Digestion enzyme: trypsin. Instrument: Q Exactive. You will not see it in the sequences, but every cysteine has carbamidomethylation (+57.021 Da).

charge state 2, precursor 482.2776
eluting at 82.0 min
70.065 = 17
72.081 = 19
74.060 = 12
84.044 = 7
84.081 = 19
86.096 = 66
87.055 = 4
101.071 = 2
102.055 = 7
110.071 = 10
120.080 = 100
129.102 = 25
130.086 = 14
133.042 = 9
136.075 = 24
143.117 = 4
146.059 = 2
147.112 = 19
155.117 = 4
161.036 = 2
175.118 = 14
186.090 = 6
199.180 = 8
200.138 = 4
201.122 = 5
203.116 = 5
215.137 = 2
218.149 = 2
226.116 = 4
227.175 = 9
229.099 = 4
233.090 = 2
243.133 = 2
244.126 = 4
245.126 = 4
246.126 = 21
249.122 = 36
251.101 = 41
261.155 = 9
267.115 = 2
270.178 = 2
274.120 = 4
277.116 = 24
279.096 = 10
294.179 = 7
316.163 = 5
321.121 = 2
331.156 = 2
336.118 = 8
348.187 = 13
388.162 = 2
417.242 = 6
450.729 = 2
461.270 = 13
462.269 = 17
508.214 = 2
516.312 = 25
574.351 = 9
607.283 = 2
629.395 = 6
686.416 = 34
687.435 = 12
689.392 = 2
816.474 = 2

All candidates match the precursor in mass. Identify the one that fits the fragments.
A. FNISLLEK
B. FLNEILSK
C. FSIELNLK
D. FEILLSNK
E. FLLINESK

Final answer: D, FEILLSNK. Ion matches (b and y): 2 for A, 2 for B, 3 for C, 8 for D and 2 for E.

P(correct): 99%
Matched peaks: 84.04 (Imm-E-H2O), 84.08 (Imm-K-NH3), 86.10 (Imm-L/I), 87.06 (Imm-N), 102.06 (Imm-E), 120.08 (Imm-F), 129.10 (y1-H2O), 130.09 (y1-NH3), 147.11 (y1), 199.18 (int(IL-CO)), 201.12 (int(LS)), 215.14 (int(EI-CO)), 227.18 (int(IL)), 243.13 (int(EI)), 244.13 (y2-NH3), 249.12 (a2), 261.16 (y2), 277.12 (b2), 331.16 (y3-NH3), 348.19 (y3), 461.27 (y4), 574.35 (y5), 687.44 (y6), 816.47 (y7)